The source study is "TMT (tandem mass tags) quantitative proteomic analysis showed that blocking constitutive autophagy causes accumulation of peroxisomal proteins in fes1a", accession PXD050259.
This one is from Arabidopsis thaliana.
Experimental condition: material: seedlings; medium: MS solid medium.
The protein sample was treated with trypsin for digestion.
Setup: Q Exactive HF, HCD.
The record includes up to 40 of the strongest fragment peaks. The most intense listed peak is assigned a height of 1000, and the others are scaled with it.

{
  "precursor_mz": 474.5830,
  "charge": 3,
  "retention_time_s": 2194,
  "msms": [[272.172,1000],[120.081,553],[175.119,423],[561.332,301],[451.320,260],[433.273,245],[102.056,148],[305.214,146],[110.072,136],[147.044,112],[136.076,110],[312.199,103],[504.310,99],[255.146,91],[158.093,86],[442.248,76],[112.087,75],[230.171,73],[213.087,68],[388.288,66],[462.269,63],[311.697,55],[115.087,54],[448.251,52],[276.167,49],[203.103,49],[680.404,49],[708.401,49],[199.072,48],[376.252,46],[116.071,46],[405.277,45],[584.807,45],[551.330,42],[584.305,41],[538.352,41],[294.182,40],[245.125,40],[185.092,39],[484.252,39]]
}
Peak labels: 175.119 y1, 272.172 y2, 484.252 y4, 433.273 b1, 504.310 b2, 561.332 b3, 708.401 b4, 158.093 y1-NH3, 255.146 y2-NH3, 405.277 a1, 680.404 a4, 185.092 internal PD-CO, 213.087 internal PD, 102.056 E immonium, 112.087 R-NH3 immonium, 120.081 F immonium, 305.214 cleaved tag
Interpretation: [TMTpro]-QAGFTEPDPR
Match confidence: near certain
Modified residues: a TMTpro tag on the N-terminus | Formula: C56[13C]7H97N15[15N]2O20 | Monoisotopic mass: 1420.7271 Da | Precursor mass error: +0.0 ppm | Intensity explained: 68% | Backbone bonds with an ion: 7 of 9 | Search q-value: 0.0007 | Stretches of unproven order: T5-E6, P7-D8